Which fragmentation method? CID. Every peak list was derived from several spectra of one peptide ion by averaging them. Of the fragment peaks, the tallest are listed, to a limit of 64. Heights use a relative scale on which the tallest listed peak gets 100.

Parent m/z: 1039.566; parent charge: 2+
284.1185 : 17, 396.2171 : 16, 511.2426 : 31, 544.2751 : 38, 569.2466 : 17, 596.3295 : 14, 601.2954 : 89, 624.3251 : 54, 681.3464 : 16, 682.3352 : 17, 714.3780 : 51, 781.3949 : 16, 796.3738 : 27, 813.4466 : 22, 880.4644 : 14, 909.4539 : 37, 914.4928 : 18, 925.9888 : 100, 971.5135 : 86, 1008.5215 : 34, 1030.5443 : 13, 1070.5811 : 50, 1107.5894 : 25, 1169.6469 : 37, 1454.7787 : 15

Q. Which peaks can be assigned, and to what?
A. y5 at 544.2751; y6 at 601.2954; y7 at 714.3780; y8 at 813.4466; y9 at 914.4928; y10 at 971.5135; y11 at 1070.5811; y12 at 1169.6469; y15 at 1454.7787; y19²⁺ at 925.9888; b4 at 396.2171; b5 at 511.2426; b6 at 624.3251; b7 at 681.3464; b8 at 796.3738; b9 at 909.4539; b10 at 1008.5215; b11 at 1107.5894; a6 at 596.3295; precursor-H2O²⁺ at 1030.5443; int PAD at 284.1185; int PADIGD at 569.2466

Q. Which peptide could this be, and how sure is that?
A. {"INPADIGDIVVGTVLGPGSQR": "99%"}